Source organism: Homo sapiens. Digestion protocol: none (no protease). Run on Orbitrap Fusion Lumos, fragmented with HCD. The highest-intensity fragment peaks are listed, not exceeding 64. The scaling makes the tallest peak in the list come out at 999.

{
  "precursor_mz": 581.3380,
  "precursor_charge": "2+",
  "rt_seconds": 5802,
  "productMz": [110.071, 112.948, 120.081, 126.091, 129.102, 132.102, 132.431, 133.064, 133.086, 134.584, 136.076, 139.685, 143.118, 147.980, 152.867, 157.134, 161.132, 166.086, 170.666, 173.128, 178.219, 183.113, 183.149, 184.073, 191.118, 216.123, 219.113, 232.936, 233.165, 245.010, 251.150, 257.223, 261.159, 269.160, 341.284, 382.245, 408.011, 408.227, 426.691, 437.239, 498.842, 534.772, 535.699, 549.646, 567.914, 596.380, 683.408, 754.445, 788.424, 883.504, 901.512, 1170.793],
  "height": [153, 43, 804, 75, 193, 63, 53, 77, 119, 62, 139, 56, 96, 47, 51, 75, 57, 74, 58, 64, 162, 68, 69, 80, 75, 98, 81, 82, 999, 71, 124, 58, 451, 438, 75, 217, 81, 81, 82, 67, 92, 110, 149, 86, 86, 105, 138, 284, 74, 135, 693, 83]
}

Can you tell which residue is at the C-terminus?
L/I = leucine or isoleucine.

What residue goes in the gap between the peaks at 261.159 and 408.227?
Gap: 147.068 | Match: phenylalanine (F) | Residue mass: 147.068

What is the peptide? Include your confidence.
FLFASTILHL 0.99

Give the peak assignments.
110.071 -> immonium H | 120.081 -> immonium F | 132.102 -> y1 | 191.118 -> internal FA-CO | 219.113 -> internal FA | 233.165 -> a2 | 251.150 -> y2-H2O | 261.159 -> b2 | 269.160 -> y2 | 382.245 -> y3 | 408.227 -> b3 | 596.380 -> y5 | 683.408 -> y6 | 754.445 -> y7 | 883.504 -> y8-H2O | 901.512 -> y8

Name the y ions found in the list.
y1, y2, y3, y5, y6, y7 and y8.

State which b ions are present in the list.
b2 and b3.

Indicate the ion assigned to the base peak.
Ion a2 is the peak at m/z 233.165: the first 2 residues (FL), charge 1+, minus CO.